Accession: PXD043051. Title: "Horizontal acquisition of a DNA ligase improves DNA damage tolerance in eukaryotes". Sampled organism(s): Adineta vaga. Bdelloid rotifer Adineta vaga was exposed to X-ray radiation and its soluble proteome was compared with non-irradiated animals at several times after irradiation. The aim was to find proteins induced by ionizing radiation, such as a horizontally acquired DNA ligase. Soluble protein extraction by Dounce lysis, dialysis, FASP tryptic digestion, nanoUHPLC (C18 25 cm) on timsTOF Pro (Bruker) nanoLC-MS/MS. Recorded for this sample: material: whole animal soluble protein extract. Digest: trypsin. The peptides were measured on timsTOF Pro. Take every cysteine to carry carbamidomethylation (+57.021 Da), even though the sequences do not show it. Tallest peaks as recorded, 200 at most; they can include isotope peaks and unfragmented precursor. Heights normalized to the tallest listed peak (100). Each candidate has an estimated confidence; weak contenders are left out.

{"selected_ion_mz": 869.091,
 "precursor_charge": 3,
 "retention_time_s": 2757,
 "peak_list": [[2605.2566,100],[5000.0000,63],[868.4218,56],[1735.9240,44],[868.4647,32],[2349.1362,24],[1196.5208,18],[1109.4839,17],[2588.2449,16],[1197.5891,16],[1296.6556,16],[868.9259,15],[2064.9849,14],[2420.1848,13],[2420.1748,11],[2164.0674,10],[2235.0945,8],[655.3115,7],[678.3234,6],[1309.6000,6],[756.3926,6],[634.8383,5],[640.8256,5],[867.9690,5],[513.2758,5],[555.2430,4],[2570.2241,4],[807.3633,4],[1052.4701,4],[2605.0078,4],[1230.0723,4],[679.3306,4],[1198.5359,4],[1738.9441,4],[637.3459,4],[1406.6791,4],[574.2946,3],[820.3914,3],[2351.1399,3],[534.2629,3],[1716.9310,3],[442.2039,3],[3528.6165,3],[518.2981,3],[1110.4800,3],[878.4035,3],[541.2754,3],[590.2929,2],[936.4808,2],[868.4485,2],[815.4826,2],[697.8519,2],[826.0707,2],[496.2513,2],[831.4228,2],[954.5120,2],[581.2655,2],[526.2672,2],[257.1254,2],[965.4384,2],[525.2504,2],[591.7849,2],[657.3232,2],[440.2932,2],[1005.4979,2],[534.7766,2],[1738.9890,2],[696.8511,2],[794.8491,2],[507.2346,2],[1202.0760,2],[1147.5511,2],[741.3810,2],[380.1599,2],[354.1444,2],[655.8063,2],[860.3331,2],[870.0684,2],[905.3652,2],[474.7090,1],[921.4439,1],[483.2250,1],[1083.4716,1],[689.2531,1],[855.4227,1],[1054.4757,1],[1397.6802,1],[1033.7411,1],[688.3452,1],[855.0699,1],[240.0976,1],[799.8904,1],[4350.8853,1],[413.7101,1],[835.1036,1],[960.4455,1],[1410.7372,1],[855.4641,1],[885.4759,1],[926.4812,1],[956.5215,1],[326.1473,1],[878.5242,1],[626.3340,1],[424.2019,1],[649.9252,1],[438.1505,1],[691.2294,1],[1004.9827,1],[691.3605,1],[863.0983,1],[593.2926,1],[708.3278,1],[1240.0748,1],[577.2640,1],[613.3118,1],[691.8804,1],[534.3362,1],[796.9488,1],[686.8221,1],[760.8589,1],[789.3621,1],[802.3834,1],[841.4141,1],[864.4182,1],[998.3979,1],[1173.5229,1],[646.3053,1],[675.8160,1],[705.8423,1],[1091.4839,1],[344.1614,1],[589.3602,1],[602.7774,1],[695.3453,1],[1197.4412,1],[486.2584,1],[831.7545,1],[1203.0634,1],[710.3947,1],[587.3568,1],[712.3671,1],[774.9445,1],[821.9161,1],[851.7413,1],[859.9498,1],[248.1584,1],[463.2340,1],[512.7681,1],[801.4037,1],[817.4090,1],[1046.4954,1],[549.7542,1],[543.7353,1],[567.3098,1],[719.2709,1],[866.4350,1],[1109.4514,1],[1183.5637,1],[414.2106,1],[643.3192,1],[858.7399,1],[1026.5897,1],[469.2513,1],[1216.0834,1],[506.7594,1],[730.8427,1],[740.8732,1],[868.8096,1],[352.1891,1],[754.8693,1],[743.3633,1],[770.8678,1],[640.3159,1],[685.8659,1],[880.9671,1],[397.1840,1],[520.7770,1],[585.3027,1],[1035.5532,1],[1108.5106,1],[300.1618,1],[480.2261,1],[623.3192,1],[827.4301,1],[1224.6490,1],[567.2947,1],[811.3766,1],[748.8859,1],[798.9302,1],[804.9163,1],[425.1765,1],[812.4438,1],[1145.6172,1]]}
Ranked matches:
1. NAANAVGDKINEVISGSSAECNKEK (prob. 99%)
Mods: only the fixed ones
Elemental formula: C105H177N33O42S
Calculated mass: 2604.2450 Da
Intensity explained: 42%
Cleavages seen: 19 of 24
Measured neutral mass: 2604.251 Da
Fragment ions: 240.10 = b3-NH3, 257.13 = b3, 354.14 = b4-NH3, 414.21 = a5, 425.18 = b5-NH3, 442.20 = b5, 474.71 = y8-NH3^2+, 483.23 = y8^2+, 513.28 = a6, 518.30 = y4, 526.27 = b11-NH3^2+, 534.78 = b11^2+, 541.28 = b6, 555.24 = y10^2+, 581.27 = b7-NH3, 590.29 = b12-H2O^2+, 640.32 = b13-NH3^2+, 646.31 = y12-H2O^2+, 655.31 = y12^2+, 678.32 = y5, 679.33 = y5 M+1, 696.85 = b14-NH3^2+, 748.89 = b15^2+, 760.86 = y14-NH3^2+, 789.36 = y6-H2O, 807.36 = y6, 841.41 = b9, 855.42 = b18-H2O^2+, 863.10 = parent-H2O^3+, 878.40 = y7, 936.48 = b10-H2O, 954.51 = b10, 965.44 = y8, 1052.47 = y9, 1091.48 = y10-H2O, 1109.48 = y10, 1110.48 = y10 M+1, 1196.52 = y11, 1197.59 = b12, 1202.08 = y23-NH3^2+, 1230.07 = b24^2+, 1296.66 = b13, 1309.60 = y12, 2064.98 = y19, 2164.07 = y20, 2235.09 = y21, 2349.14 = y22, 2420.17 = y23, 2605.26 = parent